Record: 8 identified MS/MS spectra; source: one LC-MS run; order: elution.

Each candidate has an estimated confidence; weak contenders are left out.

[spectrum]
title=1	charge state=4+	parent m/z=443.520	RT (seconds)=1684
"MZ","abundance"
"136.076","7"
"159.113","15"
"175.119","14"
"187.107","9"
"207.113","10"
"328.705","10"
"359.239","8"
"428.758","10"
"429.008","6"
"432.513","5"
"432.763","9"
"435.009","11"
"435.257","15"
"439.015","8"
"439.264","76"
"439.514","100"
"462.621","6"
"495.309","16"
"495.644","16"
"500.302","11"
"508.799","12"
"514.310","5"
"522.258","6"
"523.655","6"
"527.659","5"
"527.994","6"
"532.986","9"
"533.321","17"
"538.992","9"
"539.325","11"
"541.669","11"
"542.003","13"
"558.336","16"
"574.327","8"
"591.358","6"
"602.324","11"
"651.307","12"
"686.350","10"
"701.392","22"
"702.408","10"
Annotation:
- 175.119: y1 +R
- 359.239: y3 +LA
- 574.327: y5 +SQ
- 508.799: y9++
- 558.336: y10++ +V
- 495.309: y13+++ +VIR
- 500.302: b4
- 328.705: b5++ +R
- 532.986: b14+++
- 439.015: parent-H2O++++
- 439.264: parent-NH3++++
- 439.514: parent-NH3++++ isotope
- 495.644: y13+++ isotope
- 533.321: b14+++ isotope
Top hit: MRVIRVGTRKSQLAR (confidence 0.99)
Calculated mass: 1770.0523 Da
Cleavages seen: 7 of 14
Protein's organism: Homo sapiens
Measured neutral mass: 1770.051 Da
Residues whose order the peaks leave open: M1-R2, V3-I4, G7-K10, S11-Q12, L13-A14

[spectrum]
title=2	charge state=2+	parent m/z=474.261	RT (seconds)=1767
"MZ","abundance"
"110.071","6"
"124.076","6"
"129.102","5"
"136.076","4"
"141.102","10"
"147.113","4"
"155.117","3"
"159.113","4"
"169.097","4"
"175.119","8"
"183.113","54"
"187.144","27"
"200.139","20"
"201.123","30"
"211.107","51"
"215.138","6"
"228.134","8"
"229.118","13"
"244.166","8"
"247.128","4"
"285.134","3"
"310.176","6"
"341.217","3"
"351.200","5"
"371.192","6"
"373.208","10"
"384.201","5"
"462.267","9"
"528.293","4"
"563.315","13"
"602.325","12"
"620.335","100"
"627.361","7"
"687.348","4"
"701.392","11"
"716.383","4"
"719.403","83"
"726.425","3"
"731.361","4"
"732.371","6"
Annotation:
- 175.119: y1 +R
- 462.267: y4 +SSL
- 563.315: y5 +T
- 620.335: y6 +G
- 719.403: y7 +V
- 229.118: b2 +(+42.01)-SV
- 602.325: y6-H2O
- 701.392: y7-H2O
- 351.200: y7-H2O++
- 211.107: b2-H2O
- 310.176: b3-H2O
- 201.123: a2
Top hit: (+42.01)-SVVGTSSLR (confidence 0.99)
Calculated mass: 946.5084 Da
Cleavages seen: 5 of 8
Protein's organism: Homo sapiens
Measured neutral mass: 946.507 Da
Residues whose order the peaks leave open: S1-V2, S6-L8

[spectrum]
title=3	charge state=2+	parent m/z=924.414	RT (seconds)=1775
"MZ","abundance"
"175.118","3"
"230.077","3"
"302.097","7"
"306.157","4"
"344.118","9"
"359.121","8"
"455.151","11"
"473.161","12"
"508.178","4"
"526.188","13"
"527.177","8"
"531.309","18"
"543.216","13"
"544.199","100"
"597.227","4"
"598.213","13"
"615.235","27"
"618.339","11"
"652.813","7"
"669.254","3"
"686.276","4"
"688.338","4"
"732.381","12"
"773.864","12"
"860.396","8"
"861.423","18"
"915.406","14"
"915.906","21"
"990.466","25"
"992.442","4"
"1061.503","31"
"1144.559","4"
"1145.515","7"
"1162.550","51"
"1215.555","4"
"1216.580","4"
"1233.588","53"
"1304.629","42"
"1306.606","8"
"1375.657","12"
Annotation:
- 175.118: y1 +R
- 306.157: y2 +M
- 531.309: y4 +PK
- 618.339: y5 +S
- 732.381: y6 +N
- 861.423: y7 +E
- 990.466: y8 +E
- 1061.503: y9 +A
- 1162.550: y10 +T
- 1233.588: y11 +A
- 1304.629: y12 +A
- 652.813: y12++
- 1375.657: y13 +A
- 688.338: y13++
- 773.864: y15++ +GN
- 686.276: b8
- 1145.515: y10-NH3
- 527.177: b6-NH3
- 598.213: b7-NH3
- 669.254: b8-NH3
- 915.406: parent-H2O++
- 915.906: parent-NH3++
Top hit: (+43.01)-SGNGNAAATAEENSPKMR (confidence 0.99)
Calculated mass: 1846.8228 Da
Cleavages seen: 13 of 17
Protein's organism: Homo sapiens
Measured neutral mass: 1846.813 Da
Residues whose order the peaks leave open: S1-N3, G4-N5, P15-K16

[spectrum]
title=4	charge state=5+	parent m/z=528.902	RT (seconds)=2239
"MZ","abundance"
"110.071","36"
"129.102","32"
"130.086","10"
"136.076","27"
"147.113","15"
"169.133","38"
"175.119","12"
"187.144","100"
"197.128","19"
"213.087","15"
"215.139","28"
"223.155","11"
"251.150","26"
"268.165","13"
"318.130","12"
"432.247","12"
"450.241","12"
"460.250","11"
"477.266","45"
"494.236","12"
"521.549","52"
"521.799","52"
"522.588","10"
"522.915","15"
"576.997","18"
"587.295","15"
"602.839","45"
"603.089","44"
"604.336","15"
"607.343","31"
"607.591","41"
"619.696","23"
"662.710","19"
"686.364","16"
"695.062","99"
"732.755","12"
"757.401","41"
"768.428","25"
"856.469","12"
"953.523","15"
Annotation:
- 175.119: y1 +R
- 576.997: y16+++
- 619.696: y17+++ +K
- 662.710: y18+++ +E
- 695.062: y19+++ +P
- 732.755: y20+++ +L
- 215.139: b2 +TL
- 197.128: b2-H2O
- 187.144: a2
Top hit: TLETLPEKSVVGTSSLRRAAQLQR (confidence 0.90)
Calculated mass: 2639.4719 Da
Cleavages seen: 7 of 23
Protein's organism: Homo sapiens
Measured neutral mass: 2639.474 Da
Residues whose order the peaks leave open: T1-L2, E3-T4, S9-Q23

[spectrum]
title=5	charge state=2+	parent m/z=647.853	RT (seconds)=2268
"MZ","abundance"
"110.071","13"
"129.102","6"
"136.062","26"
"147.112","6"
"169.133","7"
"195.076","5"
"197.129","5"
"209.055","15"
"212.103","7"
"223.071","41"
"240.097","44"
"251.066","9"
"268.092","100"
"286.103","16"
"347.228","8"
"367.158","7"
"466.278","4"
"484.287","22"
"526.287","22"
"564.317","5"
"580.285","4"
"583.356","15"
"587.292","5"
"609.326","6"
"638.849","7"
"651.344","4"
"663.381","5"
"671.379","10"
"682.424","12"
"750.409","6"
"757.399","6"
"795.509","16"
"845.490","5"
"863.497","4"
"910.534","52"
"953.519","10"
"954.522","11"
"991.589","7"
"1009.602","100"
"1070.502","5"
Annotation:
- 147.112: y1 +K
- 347.228: y3 +SL
- 484.287: y4 +H
- 583.356: y5 +V
- 682.424: y6 +V
- 795.509: y7 +L
- 910.534: y8 +D
- 1009.602: y9 +V
- 286.103: b2 +(+42.01)-NE
- 129.102: y1-H2O
- 466.278: y4-H2O
- 991.589: y9-H2O
- 268.092: b2-H2O
- 367.158: b3-H2O
- 638.849: parent-H2O++
- 110.071: immonium H
Top hit: (+42.01)-NEVDLVVHSLK (confidence 0.99)
Calculated mass: 1293.6929 Da
Cleavages seen: 8 of 10
Protein's organism: Homo sapiens
Measured neutral mass: 1293.691 Da
Residues whose order the peaks leave open: N1-E2, S9-L10

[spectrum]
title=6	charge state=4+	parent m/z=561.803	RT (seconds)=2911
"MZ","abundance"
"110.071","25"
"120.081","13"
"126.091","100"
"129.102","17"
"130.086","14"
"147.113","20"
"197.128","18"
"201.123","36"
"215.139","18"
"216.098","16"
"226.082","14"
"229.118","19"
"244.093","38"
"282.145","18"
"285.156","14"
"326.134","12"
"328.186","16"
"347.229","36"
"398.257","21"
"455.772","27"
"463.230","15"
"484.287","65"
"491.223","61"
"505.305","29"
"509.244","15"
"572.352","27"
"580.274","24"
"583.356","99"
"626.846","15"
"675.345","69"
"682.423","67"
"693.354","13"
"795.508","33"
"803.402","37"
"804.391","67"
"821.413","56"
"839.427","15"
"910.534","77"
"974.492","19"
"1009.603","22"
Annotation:
- 147.113: y1 +K
- 347.229: y3 +SL
- 484.287: y4 +H
- 583.356: y5 +V
- 682.423: y6 +V
- 795.508: y7 +L
- 398.257: y7++
- 910.534: y8 +D
- 455.772: y8++
- 1009.603: y9 +V
- 505.305: y9++
- 626.846: y11++ +NE
- 580.274: b5
- 693.354: b6 +L
- 129.102: y1-H2O
- 130.086: y1-NH3
- 491.223: b4-H2O
- 675.345: b6-H2O
- 804.391: b7-H2O
- 974.492: b8-H2O
- 215.139: a2
- 201.123: internal-SL
- 216.098: internal-NE-CO
- 226.082: internal-NE-H2O
- 229.118: internal-EV
- 244.093: internal-NE
- 285.156: internal-K(+42.01)N
- 328.186: internal-VDL
- 110.071: immonium H
- 126.091: immonium K(ac)-NH3
Top hit: ELEHALEK(+42.01)NEVDLVVHSLK (confidence 0.99)
Calculated mass: 2243.1798 Da
Cleavages seen: 11 of 18
Protein's organism: Homo sapiens
Measured neutral mass: 2243.183 Da
Residues whose order the peaks leave open: E1-A5, E7-K8, N9-E10, S17-L18

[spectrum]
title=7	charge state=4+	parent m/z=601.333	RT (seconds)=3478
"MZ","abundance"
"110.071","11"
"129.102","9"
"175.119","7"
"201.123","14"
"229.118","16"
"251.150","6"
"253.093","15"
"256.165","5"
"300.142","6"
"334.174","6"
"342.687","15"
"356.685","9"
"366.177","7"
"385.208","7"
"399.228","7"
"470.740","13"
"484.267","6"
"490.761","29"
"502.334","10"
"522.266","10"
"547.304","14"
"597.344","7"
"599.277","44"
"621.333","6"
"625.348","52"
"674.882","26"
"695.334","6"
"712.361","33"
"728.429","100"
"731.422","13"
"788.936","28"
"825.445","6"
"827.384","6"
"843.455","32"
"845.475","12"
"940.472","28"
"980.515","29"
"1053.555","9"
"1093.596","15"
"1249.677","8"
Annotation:
- 175.119: y1 +R
- 502.334: y4 +TLL
- 728.429: y6 +PE
- 843.455: y7 +D
- 980.515: y8 +H
- 490.761: y8++
- 1093.596: y9 +L
- 547.304: y9++
- 1249.677: y11 +GV
- 625.348: y11++
- 674.882: y12++ +V
- 731.422: y13++ +L
- 788.936: y14++ +D
- 845.475: y15++ +L
- 825.445: y7-H2O
- 695.334: b6-H2O
- 201.123: internal-DI-CO
- 229.118: internal-DI
- 251.150: internal-LH
- 253.093: internal-HD
- 256.165: internal-VGV
- 366.177: internal-LHD
- 385.208: internal-DLVG
- 110.071: immonium H
Top hit: (+42.01)-AKDQDILDLVGVLHDPETLLR (confidence 0.90)
Calculated mass: 2401.2853 Da
Cleavages seen: 11 of 20
Protein's organism: Homo sapiens
Measured neutral mass: 2401.303 Da
Residues whose order the peaks leave open: A1-I6, G11-V12, P16-E17, T18-L20

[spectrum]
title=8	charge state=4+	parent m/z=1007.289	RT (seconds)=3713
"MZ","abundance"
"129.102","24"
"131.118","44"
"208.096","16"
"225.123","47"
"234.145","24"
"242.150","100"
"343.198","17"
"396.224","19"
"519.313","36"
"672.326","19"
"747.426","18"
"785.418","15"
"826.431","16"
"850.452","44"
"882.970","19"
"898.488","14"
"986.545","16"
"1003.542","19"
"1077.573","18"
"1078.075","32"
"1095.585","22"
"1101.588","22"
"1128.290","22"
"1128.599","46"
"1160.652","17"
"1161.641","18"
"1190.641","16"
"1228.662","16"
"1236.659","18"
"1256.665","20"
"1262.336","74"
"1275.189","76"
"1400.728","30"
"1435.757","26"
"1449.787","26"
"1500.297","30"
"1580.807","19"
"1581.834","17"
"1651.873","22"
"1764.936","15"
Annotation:
- 234.145: y2 +SK
- 519.313: y5 +TAL
- 747.426: y7 +LD
- 1160.652: y11
- 1449.787: y14 +STT
- 1580.807: y15 +M
- 1651.873: y16 +A
- 826.431: y16++
- 1764.936: y17 +I
- 882.970: y17++
- 1077.573: y20++ +FEI
- 1275.189: y24++
- 850.452: y24+++
- 1435.757: y27++ +ASY
- 1128.290: y32+++
- 1228.662: y35+++ +DSV
- 1262.336: y36+++ +T
- 242.150: b2 +IQ
- 343.198: b3 +T
- 129.102: y1-H2O
- 225.123: b2-NH3
- 396.224: internal-PGLQ
- 1078.075: y20++ isotope
Top hit: IQTDSVVATLKASYPGLQFEIIAMSTTGDKILDTALSK (confidence 0.90)
Calculated mass: 4025.1283 Da
Cleavages seen: 14 of 37
Protein's organism: Homo sapiens
Measured neutral mass: 4025.127 Da
Residues whose order the peaks leave open: I1-Q2, D4-V6, V7-K11, A12-Y14, P15-Q18, F19-I21, S25-T27, G28-I31, L32-D33, T34-L36, S37-K38

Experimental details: The sample analysed here came from Homo sapiens. Digestion enzyme: trypsin. MS2 fragmentation method: HCD.